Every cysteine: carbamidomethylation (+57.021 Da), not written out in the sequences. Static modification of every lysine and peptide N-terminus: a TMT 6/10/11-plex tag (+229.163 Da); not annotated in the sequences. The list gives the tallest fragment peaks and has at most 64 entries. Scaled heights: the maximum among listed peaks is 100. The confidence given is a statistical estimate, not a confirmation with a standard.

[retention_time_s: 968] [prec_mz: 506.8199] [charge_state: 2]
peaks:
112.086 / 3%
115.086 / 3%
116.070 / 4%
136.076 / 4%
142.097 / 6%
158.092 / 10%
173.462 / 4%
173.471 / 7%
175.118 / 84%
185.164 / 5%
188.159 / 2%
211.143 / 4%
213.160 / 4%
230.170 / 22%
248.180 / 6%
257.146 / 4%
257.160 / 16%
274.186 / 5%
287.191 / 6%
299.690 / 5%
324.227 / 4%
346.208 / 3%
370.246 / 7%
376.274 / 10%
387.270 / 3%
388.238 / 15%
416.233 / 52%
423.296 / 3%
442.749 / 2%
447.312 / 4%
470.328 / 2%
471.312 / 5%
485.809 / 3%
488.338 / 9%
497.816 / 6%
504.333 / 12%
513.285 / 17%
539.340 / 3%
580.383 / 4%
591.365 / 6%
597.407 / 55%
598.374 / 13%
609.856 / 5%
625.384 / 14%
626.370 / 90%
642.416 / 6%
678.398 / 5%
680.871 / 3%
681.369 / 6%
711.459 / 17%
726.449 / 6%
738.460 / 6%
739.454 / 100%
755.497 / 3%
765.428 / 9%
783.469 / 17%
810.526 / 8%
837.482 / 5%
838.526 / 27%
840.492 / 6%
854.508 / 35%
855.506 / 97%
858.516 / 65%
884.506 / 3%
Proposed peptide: GEPILVR
Confidence in the match: near certain, 99%
Alternatives: none
Elemental formula: C43[13C]4H82N11[15N]O12 | Theoretical neutral mass: 1011.6280 Da | Explained intensity: 60% | Cleavages seen: 6 of 6 | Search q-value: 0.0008 | Protein match: Phosphoribosylglycinamide formyltransferase (CTHT_0069060, G0SH82) | Location: 257-263 | Protein's organism: Chaetomium thermophilum
Fragment ions: Imm-R-NH3 (112.086) | y1-NH3+ (158.092) | y1+ (175.118) | int(LV-CO) (185.164) | int(PI) (211.143) | int(LV) (213.160) | tag ion (230.170) | y2-NH3+ (257.160) | y2+ (274.186) | b1+ (287.191) | int(PIL) (324.227) | y3-NH3+ (370.246) | y3+ (387.270) | a2+ (388.238) | b2+ (416.233) | int(PILV) (423.296) | precursor-H2O++ (497.816) | b3+ (513.285) | y5-NH3+ (580.383) | y5+ (597.407) | a4+ (598.374) | b4+ (626.370) | a5+ (711.459) | y6+ (726.449) | b5+ (739.454) | a6+ (810.526) | b6+ (838.526)

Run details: Sample organism: Thermochaetoides thermophila. The sample: strain: CGMCC 3.17990; material: mycelium; medium: CCM medium; time: 3 days growth; temperature: 30, 50 and 55 °C mixed in one TMT set; fraction: 2. The enzyme used for digestion was trypsin. The measurements used Q Exactive Plus as the mass spectrometer and HCD for fragmentation.